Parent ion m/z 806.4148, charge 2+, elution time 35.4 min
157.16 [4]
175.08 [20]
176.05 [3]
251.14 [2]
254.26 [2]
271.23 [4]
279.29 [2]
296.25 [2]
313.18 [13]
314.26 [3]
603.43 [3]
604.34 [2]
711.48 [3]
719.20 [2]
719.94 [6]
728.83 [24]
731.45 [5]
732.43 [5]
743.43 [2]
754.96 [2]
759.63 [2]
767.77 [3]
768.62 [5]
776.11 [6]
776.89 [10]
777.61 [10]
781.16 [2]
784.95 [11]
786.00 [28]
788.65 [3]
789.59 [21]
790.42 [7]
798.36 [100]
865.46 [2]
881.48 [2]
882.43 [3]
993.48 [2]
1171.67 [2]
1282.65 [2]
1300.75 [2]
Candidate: RREFYEKPTTER [99%]
Modifications: none | Precursor mass error: -0.9 ppm | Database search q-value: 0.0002 | Precursor neutral mass: 1610.815 Da
Assigned peaks: 175.08: y1, 603.43: y5, 731.45: y6, 728.83: y11²⁺, 313.18: b2, 881.48: b6, 157.16: y1-H2O, 1282.65: y10-NH3, 296.25: b2-NH3, 798.36: precursor-NH3²⁺

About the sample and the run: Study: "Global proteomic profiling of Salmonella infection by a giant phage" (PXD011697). This one is from Salmonella phage SPN3US. Sample details: material: cells; medium: M9CA medium with glucose. Proteins were cut into peptides with trypsin. Acquired on Orbitrap Fusion Lumos. MS2 resolution: low (0.5 m/z tolerance).